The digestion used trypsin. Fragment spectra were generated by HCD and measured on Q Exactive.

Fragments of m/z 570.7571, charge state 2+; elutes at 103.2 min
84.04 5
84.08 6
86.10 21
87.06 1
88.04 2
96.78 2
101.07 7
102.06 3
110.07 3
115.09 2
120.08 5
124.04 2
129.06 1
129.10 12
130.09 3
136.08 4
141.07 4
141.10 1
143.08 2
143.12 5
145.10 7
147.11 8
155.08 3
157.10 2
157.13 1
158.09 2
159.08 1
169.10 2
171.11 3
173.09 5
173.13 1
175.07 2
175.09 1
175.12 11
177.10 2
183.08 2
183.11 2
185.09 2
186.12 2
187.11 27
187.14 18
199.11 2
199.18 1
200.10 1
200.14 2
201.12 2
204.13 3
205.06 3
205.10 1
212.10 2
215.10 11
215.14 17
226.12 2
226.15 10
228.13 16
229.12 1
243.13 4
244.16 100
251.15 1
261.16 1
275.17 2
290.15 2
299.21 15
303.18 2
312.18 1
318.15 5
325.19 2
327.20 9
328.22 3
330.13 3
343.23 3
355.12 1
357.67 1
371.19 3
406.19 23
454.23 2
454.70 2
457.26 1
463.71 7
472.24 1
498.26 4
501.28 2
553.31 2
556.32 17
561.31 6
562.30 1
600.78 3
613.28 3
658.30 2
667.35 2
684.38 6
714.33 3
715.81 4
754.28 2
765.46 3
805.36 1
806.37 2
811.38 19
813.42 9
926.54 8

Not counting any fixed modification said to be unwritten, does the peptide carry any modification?
Nope.

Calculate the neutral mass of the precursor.
1139.500 Da; that is (m/z − 1.00728) times 2.

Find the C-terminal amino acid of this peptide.
Arginine, symbol R.

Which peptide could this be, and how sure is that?
DVDPTDWHR (confident)

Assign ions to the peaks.
88.04 a1 | 110.07 imm H | 158.09 y1-NH3 | 175.12 y1 | 187.11 a2 | 215.10 b2 | 312.18 y2 | 330.13 b3 | 357.67 y5^2+ | 406.19 y6^2+ | 454.70 y7-H2O^2+ | 463.71 y7^2+ | 498.26 y3 | 613.28 y4 | 714.33 y5 | 811.38 y6
Likely also present: TLLEQPGVQR (2+, m/z 570.82): 215.14 b2 | 303.18 y2 | 328.22 b3 | 457.26 b4 | 556.32 y5 | 684.38 y6 | 813.42 y7